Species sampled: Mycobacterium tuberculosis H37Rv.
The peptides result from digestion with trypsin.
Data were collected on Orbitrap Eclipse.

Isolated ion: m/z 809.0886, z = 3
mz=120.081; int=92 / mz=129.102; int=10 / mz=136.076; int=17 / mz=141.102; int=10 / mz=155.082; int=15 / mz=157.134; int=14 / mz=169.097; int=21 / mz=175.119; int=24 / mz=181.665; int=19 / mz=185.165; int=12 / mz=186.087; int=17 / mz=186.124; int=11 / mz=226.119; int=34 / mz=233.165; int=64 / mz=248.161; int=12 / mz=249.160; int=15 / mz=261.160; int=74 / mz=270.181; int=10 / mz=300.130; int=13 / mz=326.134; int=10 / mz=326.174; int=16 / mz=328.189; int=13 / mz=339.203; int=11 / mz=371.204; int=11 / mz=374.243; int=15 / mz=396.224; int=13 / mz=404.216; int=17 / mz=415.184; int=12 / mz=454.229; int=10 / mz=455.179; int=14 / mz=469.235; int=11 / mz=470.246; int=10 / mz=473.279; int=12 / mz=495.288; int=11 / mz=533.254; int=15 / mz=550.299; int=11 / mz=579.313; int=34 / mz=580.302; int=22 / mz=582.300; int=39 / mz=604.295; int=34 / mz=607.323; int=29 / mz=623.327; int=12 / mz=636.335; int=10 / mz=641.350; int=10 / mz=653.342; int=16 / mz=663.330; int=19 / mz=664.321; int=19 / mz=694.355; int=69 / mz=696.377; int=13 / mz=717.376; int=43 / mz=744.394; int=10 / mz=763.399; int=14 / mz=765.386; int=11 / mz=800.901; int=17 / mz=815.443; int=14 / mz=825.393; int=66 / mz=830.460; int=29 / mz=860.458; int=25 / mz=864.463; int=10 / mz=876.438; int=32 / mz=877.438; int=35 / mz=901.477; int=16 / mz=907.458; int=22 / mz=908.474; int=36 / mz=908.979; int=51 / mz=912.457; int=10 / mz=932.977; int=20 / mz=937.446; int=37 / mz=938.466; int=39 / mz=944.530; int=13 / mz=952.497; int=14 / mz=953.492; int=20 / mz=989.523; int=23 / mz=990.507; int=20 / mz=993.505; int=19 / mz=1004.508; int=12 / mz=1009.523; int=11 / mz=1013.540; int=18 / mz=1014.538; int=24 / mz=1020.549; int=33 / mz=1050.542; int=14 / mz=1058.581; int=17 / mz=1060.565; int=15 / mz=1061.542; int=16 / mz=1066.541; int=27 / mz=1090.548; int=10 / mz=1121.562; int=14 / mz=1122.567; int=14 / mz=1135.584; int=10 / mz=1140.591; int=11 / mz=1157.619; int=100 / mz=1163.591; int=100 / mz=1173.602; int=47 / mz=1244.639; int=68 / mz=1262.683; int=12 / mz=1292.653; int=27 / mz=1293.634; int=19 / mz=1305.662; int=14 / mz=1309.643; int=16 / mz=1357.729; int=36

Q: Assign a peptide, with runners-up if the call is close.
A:
1. IGVPSQNPNLIEPGALMSGFVER: 99%

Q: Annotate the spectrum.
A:
ion	m/z
imm. F	120.08
y1	175.12
int PGA	226.12
b3	270.18
int PGAL	339.20
int PGALM	470.25
y4	550.30
y11++	582.30
y5	607.32
y6	694.36
b7	696.38
y7	825.39
b9	907.46
y8	938.47
y9	1009.52
b10	1020.55
y10	1066.54
y11	1163.59
b12	1262.68
y12	1292.65

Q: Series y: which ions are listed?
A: y1, y4, y5, y6, y7, y8, y9, y10, y11 and y12.

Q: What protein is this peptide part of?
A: Conserved hypothetical proline and threonine rich protein (Rv0312, O07239), residues 40 to 62.

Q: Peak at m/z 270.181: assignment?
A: The ion b3 gives the peak at m/z 270.181; it corresponds to the first 3 residues (IGV), charge 1+.